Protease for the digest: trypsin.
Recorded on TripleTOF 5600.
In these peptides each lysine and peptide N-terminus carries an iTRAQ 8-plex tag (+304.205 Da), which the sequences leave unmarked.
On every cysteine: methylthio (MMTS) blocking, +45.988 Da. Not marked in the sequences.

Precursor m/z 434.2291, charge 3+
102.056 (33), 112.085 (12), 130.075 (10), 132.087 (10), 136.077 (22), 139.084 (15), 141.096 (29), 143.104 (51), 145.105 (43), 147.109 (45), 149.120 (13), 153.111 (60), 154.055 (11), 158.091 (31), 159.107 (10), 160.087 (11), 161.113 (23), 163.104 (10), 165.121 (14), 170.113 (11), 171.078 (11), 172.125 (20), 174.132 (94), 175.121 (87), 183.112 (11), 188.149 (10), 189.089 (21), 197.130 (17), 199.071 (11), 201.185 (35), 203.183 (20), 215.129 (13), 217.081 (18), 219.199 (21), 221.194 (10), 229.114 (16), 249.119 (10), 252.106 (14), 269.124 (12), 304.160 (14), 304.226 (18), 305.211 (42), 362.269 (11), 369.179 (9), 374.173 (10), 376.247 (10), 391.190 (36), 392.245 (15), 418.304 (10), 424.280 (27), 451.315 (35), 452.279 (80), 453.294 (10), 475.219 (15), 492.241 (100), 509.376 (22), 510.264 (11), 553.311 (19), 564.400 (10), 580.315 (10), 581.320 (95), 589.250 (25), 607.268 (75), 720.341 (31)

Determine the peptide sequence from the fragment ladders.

In neutral form, the 3+ precursor at m/z 434.2291 has a mass of 1299.665 Da.

y series, read from the C-terminus, starting from water plus a proton (19.018):
y1 175.121: +156.103 = R
y2 304.160: +129.039 = E
y3 391.190: +87.030 = S
y4 492.241: +101.051 = T
y5 607.268: +115.027 = D
y6 720.341: +113.073 = L/I
Intact peptide (MH+) less the final y ion: 580.33 = a gap that fits E + F, after taking off the terminal +304.21 (order open)

b ions, from the N-terminus, starting at a proton (1.007):
b1 452.279: +451.272 = F with the terminal +304.21
b2 581.320: +129.041 = E

The match is FELDTSER (calculated mass 1299.661 Da). The ladders do not distinguish L from I.

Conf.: high
Annotated peaks:
E immonium: 102.056
y1-NH3: 158.091
y1: 175.121
y2: 304.160
cleaved tag: 305.211
y3-NH3: 374.173
y3: 391.190
a1: 424.280
b1: 452.279
y4-NH3: 475.219
y4: 492.241
b2: 581.320
y5-H2O: 589.250
y5: 607.268
y6: 720.341